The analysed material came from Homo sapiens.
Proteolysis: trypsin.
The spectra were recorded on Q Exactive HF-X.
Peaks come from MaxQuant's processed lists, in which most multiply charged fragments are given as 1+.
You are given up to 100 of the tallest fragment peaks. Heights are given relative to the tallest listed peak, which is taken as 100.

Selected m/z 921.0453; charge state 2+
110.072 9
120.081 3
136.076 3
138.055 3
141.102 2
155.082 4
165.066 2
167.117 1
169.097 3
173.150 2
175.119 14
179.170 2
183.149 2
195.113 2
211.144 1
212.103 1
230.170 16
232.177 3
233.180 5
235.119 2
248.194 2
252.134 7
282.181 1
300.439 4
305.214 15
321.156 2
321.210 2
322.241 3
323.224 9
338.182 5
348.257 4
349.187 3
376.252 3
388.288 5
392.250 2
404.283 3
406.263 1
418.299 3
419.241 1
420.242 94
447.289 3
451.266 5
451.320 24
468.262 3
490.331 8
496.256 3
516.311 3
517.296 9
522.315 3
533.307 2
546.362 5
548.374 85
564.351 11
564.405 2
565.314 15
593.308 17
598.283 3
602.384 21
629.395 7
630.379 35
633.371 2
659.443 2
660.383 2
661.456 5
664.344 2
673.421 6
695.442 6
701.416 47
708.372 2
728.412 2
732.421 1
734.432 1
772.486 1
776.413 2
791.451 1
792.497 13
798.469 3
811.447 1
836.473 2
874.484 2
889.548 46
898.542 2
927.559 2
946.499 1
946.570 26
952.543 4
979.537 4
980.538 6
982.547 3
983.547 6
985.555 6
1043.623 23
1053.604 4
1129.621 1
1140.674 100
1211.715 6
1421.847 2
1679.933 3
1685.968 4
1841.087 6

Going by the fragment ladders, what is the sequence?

Converting the precursor at m/z 921.0453 (2+) to neutral mass gives 1840.076 Da.

From the C-terminus, the y series, with water plus one proton (19.018) as its origin:
y1 451.320: +432.302 = K(+304.21)
y2 548.374: +97.054 = P
y3 695.442: +147.068 = F
y4 792.497: +97.055 = P
y5 889.548: +97.051 = P
y6 946.570: +57.022 = G
y7 1043.623: +97.053 = P
y8 1140.674: +97.051 = P
y9 1211.715: +71.041 = A
y11 1421.847: +210.132 = possibly L/I + P (order not shown)
From the last y ion up to MH+: 419.24 = D with the terminal +304.21

In the b series, reading runs from the N-terminus and begins at a proton (1.007):
b1 420.242: +419.235 = D with the terminal +304.21
b2 517.296: +97.054 = P
b3 630.379: +113.083 = L/I
b4 701.416: +71.037 = A
b5 798.469: +97.053 = P
b7 952.543: +154.074 = possibly G + P (order not shown)

The match is (+304.21)-DPIAPPGPPFPK(+304.21) (calculated mass 1840.074 Da). The ladders do not distinguish L from I.

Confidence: 0.99
Ion assignments:
120.081 → imm(F)
141.102 → int. AP-CO
155.082 → int. PG
167.117 → int. PP-CO
169.097 → int. AP
183.149 → int. PI-CO
195.113 → int. PP
211.144 → int. PI
252.134 → int. PPG
282.181 → int. PIA
305.214 → cleaved tag
349.187 → int. PPGP
392.250 → a(1)
420.242 → b(1)
451.320 → y(1)
496.256 → int. PGPPF
517.296 → b(2)
522.315 → y(7)++
533.307 → int. PIAPPG
548.374 → y(2)
593.308 → int. PPGPPF
602.384 → a(3)
630.379 → b(3)
673.421 → a(4)
695.442 → y(3)
701.416 → b(4)
792.497 → y(4)
798.469 → b(5)
889.548 → y(5)
946.570 → y(6)
952.543 → b(7)
1043.623 → y(7)
1140.674 → y(8)
1211.715 → y(9)
1421.847 → y(11)
1841.087 → parent